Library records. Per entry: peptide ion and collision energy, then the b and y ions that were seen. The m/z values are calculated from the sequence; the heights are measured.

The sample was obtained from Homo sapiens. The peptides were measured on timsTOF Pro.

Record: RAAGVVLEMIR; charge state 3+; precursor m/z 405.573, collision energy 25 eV
661.370 (100) <y5+>
419.243 (69) <y3+>
554.341 (65) <b6+>
548.286 (48) <y4+>
455.272 (47) <b5+>
760.439 (38) <y6+>
288.203 (18) <y2+>
667.425 (15) <b7+>
796.468 (14) <b8+>
299.183 (13) <b3+>
356.204 (13) <b4+>
228.146 (13) <b2+>

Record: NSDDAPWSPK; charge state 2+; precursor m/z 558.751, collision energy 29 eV
614.330 (100) <y5+>
244.166 (84) <y2+>
915.421 (42) <y8+>
517.277 (40) <y4+>
685.367 (37) <y6+>
331.198 (32) <y3+>
503.173 (32) <b5+>
1002.453 (29) <y9+>
432.136 (17) <b4+>
873.337 (14) <b8+>
800.394 (12) <y7+>
600.226 (4) <b6+>

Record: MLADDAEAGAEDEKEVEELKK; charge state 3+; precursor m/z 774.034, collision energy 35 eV
1002.966 (100) <y18++>
745.445 (87) <y6+>
874.361 (81) <b9+>
1038.484 (77) <y19++>
874.488 (65) <y7+>
245.132 (63) <b2+>
752.380 (62) <y13++>
787.899 (59) <y14++>
431.196 (54) <b4+>
517.334 (53) <y4+>
945.452 (53) <y17++>
646.377 (51) <y5+>
1446.732 (43) <y12+>
546.223 (41) <b5+>
852.420 (41) <y15++>
316.169 (36) <b3+>
887.939 (35) <y16++>
388.292 (7) <y3+>

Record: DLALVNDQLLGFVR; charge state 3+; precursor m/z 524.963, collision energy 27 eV
421.256 (100) <y3+>
274.187 (72) <y2+>
704.445 (41) <y6+>
478.277 (32) <y4+>
591.361 (31) <y5+>
300.155 (9) <b3+>

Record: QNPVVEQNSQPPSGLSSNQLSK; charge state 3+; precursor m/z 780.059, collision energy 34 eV
607.822 (100) <y12++>
667.341 (38) <b6+>
538.298 (34) <b5+>
559.296 (27) <y11++>
439.230 (27) <b4+>
234.145 (24) <y2+>
510.770 (23) <y10++>
1124.533 (23) <b10+>
763.394 (20) <y7+>
589.330 (18) <y5+>
996.474 (18) <b9+>
1048.535 (17) <y20++>
475.287 (13) <y4+>
1000.008 (12) <y19++>
1214.638 (12) <y12+>
676.362 (12) <y6+>
1117.585 (11) <y11+>
243.109 (10) <b2+>
795.400 (10) <b7+>
909.442 (10) <b8+>
347.229 (10) <y3+>
836.418 (9) <y16++>
1020.532 (8) <y10+>

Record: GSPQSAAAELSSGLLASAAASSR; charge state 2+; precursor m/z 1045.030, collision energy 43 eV
491.257 (100) <y5+>
562.294 (65) <y6+>
912.442 (61) <b10+>
420.220 (59) <y4+>
1003.553 (50) <y11+>
1177.617 (50) <y13+>
528.241 (47) <b6+>
670.315 (47) <b8+>
720.363 (47) <y8+>
1143.528 (47) <b13+>
649.326 (40) <y7+>
799.358 (39) <b9+>
946.532 (33) <y10+>
1086.506 (32) <b12+>
833.448 (17) <y9+>
599.278 (9) <b7+>
1090.585 (9) <y12+>

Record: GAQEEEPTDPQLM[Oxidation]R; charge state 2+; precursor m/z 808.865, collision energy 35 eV
644.252 (100) <b6+>
386.167 (70) <b4+>
741.305 (50) <b7+>
660.350 (47) <y5+>
973.477 (44) <y8+>
775.377 (43) <y6+>
322.154 (40) <y2+>
876.424 (36) <y7+>
515.210 (34) <b5+>
1102.520 (27) <y9+>
842.353 (25) <b8+>
1231.562 (23) <y10+>
1360.605 (19) <y11+>
957.380 (6) <b9+>

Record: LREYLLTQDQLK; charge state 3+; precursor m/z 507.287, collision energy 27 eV
675.382 (100) <b5+>
562.298 (88) <b4+>
732.389 (61) <y6+>
503.282 (55) <y4+>
388.255 (45) <y3+>
338.195 (40) <b5++>
631.341 (38) <y5+>
889.514 (35) <b7+>
561.314 (31) <y9++>
788.466 (25) <b6+>
260.197 (24) <y2+>
399.235 (20) <b3+>
845.473 (17) <y7+>

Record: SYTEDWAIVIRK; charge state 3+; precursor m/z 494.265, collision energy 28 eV
699.488 (100) <y6+>
515.366 (86) <y4+>
416.298 (78) <y3+>
443.287 (68) <y7++>
565.322 (66) <y9++>
628.450 (55) <y5+>
596.220 (51) <b5+>
1000.594 (36) <y8+>
615.846 (35) <y10++>
885.567 (25) <y7+>

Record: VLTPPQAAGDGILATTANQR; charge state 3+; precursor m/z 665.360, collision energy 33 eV
488.258 (100) <y4+>
761.390 (96) <y7+>
494.283 (83) <y9++>
840.937 (81) <y17++>
589.305 (66) <y5+>
1120.600 (62) <b12+>
314.207 (54) <b3+>
874.474 (38) <y8+>
1007.516 (37) <b11+>
690.353 (24) <y6+>
707.409 (11) <b7+>

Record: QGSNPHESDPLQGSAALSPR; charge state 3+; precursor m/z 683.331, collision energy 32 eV
845.395 (100) <b17++>
525.218 (89) <b10++>
1162.512 (84) <b11+>
359.204 (78) <y3+>
548.809 (76) <y11++>
886.474 (76) <y9+>
476.691 (73) <b9++>
581.760 (72) <b11++>
674.300 (71) <b13++>
831.416 (71) <y16++>
443.741 (60) <y9++>
758.416 (56) <y8+>
788.853 (55) <b16++>
999.558 (55) <y10+>
645.789 (52) <b12++>
750.317 (44) <b7+>
1298.670 (42) <y13+>
543.325 (40) <y5+>
960.464 (39) <y19++>
472.288 (25) <y4+>
1049.428 (19) <b10+>
701.394 (17) <y7+>
614.362 (6) <y6+>
952.375 (6) <b9+>

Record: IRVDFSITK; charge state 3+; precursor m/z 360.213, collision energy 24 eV
484.288 (100) <b4+>
248.160 (38) <y2+>
483.274 (36) <y8++>
718.388 (35) <b6+>
369.261 (27) <b3+>
361.245 (17) <y3+>
631.356 (16) <b5+>
710.372 (15) <y6+>
448.277 (14) <y4+>

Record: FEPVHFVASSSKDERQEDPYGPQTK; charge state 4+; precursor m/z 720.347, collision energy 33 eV
693.357 (100) <y6+>
781.858 (100) <y13++>
845.905 (100) <y14++>
473.272 (96) <y4+>
277.118 (82) <b2+>
724.344 (66) <y12++>
1135.040 (62) <y20++>
473.239 (60) <b4+>
927.472 (56) <b8+>
790.409 (48) <y7+>
530.293 (47) <y5+>
932.937 (43) <y16++>
395.708 (33) <y7++>

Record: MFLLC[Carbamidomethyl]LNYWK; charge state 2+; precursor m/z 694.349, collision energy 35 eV
279.116 (100) <b2+>
610.298 (58) <y4+>
496.255 (56) <y3+>
778.399 (55) <b6+>
1109.581 (55) <y8+>
883.413 (13) <y6+>